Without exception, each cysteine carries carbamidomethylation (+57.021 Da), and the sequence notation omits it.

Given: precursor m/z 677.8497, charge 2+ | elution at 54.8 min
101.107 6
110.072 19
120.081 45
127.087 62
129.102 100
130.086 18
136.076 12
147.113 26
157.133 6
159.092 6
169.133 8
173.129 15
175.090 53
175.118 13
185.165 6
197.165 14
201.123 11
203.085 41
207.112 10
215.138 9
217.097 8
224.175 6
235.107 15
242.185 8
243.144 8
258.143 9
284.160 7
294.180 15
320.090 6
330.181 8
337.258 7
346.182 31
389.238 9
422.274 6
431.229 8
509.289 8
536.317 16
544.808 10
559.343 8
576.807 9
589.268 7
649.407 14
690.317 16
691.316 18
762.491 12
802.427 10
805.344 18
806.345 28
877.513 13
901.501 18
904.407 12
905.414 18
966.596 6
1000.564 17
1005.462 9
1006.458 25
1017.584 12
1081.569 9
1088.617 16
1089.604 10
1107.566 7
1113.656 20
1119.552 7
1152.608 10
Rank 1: AMAGM[Oxidation]DLINKFK
Confidence: near certain
Other possibilities: -
Molecular formula: C59H99N15O17S2
Error: +4.7 ppm
Bond coverage: 9 of 11
Measured neutral mass: 1353.685 Da
Order taken from the database: A1-M2, G4-M5
Labelled peaks:
* 101.107 = immonium K
* 120.081 = immonium F
* 129.102 = y1-H2O+
* 130.086 = y1-NH3+
* 147.113 = y1+
* 175.090 = a2+
* 203.085 = b2+
* 294.180 = y2+
* 320.090 = GM[Oxidation]D internal
* 422.274 = y3+
* 536.317 = y4+
* 544.808 = y10-CH4SO++
* 576.807 = y10++
* 649.407 = y5+
* 762.491 = y6+
* 877.513 = y7+
* 1081.569 = y9+
* 1152.608 = y10+

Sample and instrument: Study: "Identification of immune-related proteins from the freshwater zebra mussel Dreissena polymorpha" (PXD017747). The biological source of the sample is Dreissena polymorpha. The digest was prepared with trypsin. What were the spectra measured on? Q Exactive HF.